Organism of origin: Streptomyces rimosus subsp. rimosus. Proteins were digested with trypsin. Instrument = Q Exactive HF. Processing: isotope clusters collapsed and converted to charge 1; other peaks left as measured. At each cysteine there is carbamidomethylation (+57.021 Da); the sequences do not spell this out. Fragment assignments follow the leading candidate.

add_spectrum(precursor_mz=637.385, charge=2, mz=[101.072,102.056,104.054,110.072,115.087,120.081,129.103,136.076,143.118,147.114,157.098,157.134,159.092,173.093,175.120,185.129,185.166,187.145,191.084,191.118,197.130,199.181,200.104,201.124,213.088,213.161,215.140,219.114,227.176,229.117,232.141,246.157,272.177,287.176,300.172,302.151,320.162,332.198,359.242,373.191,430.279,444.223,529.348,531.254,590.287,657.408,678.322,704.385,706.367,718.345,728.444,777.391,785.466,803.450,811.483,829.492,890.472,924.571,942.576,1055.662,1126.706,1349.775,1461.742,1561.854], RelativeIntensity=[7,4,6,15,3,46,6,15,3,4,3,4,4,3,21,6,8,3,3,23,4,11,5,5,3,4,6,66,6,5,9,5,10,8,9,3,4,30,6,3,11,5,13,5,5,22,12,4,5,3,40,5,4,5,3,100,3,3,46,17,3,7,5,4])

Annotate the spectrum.
175.120 → y1
246.157 → y2
359.242 → y3
430.279 → y4
529.348 → y5
657.408 → y6
728.444 → y7
829.492 → y8
942.576 → y9
1055.662 → y10
1126.706 → y11
219.114 → b2
332.198 → b3
811.483 → y8-H2O
924.571 → y9-H2O
191.118 → a2
157.134 → int(AL-CO)
173.093 → int(TA)
185.129 → int(AL)
187.145 → int(LT-CO)
197.130 → int(LT-H2O)
199.181 → int(LL-CO)
200.104 → int(AQ)
215.140 → int(LT)
227.176 → int(LL)
101.072 → imm(Q)
120.081 → imm(F)

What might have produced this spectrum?
FALLTAQVALAR
ID confidence: 99%
Other contenders: -

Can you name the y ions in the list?
y1, y2, y3, y4, y5, y6, y7, y8, y9, y10 and y11.

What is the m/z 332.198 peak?
Ion b3 is the peak at m/z 332.198: the first 3 residues (FAL), charge 1+.